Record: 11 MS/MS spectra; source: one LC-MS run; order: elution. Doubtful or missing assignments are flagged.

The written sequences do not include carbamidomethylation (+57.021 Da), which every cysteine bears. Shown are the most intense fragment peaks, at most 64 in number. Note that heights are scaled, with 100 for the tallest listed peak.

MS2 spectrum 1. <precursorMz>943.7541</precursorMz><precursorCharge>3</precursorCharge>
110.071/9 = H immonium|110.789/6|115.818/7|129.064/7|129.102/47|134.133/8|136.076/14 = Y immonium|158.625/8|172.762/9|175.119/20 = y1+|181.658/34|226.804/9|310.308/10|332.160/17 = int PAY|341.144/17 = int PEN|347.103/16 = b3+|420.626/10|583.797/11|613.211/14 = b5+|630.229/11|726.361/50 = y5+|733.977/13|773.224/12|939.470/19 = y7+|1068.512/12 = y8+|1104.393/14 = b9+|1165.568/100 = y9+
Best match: CDAEHCPAYLESTKPENVPYYQR isolated at M+2
How sure: 0.90
Modifications: only the fixed ones
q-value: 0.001

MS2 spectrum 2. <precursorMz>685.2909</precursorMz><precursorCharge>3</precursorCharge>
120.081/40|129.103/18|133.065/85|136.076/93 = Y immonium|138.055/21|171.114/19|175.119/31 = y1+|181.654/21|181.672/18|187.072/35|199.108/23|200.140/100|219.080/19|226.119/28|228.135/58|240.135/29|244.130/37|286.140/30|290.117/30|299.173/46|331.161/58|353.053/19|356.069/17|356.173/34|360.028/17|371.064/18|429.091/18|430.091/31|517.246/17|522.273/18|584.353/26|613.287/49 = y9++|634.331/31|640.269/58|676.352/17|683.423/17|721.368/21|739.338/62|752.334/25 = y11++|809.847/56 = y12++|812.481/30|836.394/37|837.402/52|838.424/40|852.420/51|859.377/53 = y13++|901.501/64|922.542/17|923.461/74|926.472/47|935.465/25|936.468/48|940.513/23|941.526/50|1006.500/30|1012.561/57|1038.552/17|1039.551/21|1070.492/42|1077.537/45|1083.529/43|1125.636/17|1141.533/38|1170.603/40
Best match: DGYVDYDERDWAETYR isolated at M+1
How sure: 0.85
Modifications: none
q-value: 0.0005

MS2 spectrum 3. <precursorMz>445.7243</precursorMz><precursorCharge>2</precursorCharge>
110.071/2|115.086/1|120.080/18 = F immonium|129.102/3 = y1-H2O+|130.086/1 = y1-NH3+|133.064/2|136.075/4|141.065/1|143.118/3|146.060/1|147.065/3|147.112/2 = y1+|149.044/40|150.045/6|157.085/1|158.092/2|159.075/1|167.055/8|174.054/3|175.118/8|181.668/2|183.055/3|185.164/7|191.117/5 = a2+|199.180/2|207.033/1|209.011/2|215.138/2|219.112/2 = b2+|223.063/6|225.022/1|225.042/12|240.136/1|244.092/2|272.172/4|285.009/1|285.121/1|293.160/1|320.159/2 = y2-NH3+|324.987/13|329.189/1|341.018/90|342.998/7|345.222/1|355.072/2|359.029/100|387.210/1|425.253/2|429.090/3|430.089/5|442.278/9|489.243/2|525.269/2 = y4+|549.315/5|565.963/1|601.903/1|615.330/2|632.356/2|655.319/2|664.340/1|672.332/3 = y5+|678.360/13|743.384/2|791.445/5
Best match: FAFTSW[Trp->Kynurenin]K
How sure: 0.40

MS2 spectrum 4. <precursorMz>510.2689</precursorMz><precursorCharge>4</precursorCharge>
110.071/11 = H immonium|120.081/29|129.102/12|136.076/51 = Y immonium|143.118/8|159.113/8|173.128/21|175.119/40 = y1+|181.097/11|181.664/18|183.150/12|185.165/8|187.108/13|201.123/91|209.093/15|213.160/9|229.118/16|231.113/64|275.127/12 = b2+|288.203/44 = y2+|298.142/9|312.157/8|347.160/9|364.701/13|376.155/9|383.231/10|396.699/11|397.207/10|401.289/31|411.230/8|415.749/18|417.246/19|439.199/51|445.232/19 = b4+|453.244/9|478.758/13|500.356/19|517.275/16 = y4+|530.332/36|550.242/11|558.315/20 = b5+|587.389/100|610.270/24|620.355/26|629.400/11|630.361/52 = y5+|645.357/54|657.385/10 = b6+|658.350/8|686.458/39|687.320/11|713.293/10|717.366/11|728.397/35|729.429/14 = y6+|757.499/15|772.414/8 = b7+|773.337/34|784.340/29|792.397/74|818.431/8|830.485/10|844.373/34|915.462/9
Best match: HHAVIVDTGTNYVINDLR isolated at M+1
How sure: 0.99
Modifications: none
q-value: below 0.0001

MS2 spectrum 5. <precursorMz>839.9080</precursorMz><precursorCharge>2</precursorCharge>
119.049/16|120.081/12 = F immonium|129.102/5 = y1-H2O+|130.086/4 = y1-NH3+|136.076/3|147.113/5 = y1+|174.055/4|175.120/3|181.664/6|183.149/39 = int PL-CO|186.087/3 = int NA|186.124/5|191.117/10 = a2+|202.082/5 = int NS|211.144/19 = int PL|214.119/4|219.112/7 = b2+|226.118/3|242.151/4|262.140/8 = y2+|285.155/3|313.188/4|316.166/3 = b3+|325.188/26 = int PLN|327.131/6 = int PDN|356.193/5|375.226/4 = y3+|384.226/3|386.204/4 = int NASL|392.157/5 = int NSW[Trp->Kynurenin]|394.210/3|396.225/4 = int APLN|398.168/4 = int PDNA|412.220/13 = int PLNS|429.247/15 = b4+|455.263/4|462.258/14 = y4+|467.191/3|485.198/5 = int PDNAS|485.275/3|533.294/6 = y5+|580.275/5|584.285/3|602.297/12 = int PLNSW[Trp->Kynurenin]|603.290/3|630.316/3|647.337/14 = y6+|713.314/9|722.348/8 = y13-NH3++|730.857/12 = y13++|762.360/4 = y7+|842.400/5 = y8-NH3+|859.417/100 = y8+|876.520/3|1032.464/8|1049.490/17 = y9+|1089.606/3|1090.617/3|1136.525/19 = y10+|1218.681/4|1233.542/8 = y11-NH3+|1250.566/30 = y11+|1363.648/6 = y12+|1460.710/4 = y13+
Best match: FAPLNSW[Trp->Kynurenin]PDNASLDK
How sure: 0.90
Modifications: oxidation to kynurenine on W7
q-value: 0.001

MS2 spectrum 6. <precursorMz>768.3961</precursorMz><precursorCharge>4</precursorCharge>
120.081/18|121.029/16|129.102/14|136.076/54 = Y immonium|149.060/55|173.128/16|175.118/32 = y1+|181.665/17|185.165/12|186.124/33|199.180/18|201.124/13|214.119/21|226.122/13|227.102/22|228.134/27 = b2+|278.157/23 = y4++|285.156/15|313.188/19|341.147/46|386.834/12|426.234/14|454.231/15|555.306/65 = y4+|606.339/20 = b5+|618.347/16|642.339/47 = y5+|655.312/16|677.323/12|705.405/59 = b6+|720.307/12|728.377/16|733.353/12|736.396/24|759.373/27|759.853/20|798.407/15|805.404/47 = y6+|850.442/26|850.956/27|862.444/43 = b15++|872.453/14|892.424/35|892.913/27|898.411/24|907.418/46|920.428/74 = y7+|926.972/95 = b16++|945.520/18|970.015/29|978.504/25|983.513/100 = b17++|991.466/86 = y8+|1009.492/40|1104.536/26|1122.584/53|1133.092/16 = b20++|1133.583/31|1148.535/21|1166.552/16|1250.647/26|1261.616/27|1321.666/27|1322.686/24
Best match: INLQHVPADQRPPQEELIADYSPWPR isolated at M+1
How sure: 0.90
Modifications: none
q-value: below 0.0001

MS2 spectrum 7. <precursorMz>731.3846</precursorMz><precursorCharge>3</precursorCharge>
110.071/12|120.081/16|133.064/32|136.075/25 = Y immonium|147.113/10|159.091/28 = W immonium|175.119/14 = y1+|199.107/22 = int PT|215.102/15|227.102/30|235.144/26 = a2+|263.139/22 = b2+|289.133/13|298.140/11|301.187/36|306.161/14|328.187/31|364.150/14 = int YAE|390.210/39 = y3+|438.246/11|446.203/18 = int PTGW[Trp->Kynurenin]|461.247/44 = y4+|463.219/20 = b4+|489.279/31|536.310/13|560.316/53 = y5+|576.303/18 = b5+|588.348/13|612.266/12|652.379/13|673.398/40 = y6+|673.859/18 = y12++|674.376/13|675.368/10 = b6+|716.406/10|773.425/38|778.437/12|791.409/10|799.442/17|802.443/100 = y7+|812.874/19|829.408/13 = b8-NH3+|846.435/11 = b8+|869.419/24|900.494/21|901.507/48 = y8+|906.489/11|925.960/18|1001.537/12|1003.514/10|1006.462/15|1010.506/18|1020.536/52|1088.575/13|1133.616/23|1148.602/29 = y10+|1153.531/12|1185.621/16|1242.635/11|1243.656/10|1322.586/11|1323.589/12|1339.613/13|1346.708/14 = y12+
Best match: VYAEIVGNPTGW[Trp->Kynurenin]VEIVASQR
How sure: 0.85
Modifications: oxidation to kynurenine on W12
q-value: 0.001

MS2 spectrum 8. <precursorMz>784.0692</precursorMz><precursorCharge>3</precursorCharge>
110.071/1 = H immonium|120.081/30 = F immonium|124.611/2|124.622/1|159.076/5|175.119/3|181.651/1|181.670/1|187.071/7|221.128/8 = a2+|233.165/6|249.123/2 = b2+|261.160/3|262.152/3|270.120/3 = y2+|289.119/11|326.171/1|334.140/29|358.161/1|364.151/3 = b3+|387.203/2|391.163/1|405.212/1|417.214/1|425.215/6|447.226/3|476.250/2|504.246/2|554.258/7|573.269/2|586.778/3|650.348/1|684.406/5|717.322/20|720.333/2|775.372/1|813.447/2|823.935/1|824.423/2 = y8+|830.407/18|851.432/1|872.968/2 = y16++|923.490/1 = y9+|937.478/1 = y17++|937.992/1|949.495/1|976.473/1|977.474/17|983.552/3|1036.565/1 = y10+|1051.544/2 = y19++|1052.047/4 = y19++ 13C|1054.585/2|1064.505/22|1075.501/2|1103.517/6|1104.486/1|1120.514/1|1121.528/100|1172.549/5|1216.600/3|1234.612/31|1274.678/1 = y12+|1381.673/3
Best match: TFDLEVEELHTLVAEGVVVHN
How sure: 0.90
Modifications: none
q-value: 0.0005
Cleavage: one end was not made by the enzyme

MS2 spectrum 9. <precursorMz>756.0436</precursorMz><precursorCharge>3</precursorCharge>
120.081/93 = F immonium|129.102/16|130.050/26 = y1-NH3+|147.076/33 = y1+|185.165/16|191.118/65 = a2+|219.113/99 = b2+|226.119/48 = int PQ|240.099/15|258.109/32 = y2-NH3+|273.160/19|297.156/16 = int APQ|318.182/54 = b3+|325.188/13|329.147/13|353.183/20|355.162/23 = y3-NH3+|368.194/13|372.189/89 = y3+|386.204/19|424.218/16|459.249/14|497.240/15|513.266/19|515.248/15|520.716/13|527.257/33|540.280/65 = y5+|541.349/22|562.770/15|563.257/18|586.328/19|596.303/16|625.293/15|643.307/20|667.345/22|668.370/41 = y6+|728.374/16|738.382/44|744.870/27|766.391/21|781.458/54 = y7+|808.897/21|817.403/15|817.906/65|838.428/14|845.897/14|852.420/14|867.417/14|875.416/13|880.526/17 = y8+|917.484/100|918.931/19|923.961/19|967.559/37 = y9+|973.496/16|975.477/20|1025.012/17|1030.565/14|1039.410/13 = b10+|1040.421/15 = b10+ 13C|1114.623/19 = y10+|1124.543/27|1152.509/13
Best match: FAVLSDPQGAIFSVLKPAPQQ, carrying an iron(III) ion in place of three protons (+52.911 Da) at an undetermined site
How sure: 0.90

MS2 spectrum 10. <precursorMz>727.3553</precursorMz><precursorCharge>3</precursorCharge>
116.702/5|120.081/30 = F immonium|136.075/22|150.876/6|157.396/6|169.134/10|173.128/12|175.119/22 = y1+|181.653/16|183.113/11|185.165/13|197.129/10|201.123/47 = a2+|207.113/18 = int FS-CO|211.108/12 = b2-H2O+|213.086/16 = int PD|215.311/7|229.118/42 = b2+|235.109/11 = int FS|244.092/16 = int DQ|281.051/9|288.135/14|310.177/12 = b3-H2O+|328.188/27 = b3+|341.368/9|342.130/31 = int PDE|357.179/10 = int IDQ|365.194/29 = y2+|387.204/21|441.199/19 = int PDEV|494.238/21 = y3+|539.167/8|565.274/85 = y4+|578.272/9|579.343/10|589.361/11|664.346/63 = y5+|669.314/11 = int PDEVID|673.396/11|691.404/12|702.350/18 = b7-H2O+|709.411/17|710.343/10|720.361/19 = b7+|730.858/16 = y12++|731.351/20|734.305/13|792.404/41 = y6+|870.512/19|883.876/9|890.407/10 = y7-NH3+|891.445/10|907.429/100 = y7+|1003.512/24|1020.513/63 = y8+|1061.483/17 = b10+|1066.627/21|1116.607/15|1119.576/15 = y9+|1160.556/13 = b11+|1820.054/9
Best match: EVVFSGTPDEVIDQVAEW[Trp->Kynurenin]R
How sure: 0.90
Modifications: oxidation to kynurenine on W18
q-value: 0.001

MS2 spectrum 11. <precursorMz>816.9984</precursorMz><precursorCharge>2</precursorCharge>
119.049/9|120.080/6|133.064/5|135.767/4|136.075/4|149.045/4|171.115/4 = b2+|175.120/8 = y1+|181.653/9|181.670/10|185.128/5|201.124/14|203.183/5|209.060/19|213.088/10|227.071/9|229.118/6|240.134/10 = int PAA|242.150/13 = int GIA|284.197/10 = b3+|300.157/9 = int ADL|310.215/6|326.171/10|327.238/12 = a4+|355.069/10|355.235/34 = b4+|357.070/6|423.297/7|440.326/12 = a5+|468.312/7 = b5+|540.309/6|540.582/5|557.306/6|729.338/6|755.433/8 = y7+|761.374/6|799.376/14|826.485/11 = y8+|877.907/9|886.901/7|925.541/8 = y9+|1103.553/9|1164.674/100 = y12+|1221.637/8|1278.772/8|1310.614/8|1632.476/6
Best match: LGIALPAAVAADLLAPR isolated at M+1
How sure: 0.99
Modifications: none
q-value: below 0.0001

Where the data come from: Sample origin: Mycobacterium tuberculosis H37Rv. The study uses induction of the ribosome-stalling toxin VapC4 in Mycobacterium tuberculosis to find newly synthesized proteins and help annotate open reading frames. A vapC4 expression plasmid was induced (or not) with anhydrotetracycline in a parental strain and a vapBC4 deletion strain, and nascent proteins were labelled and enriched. Proteolysis was carried out with trypsin. MS used: Orbitrap Eclipse.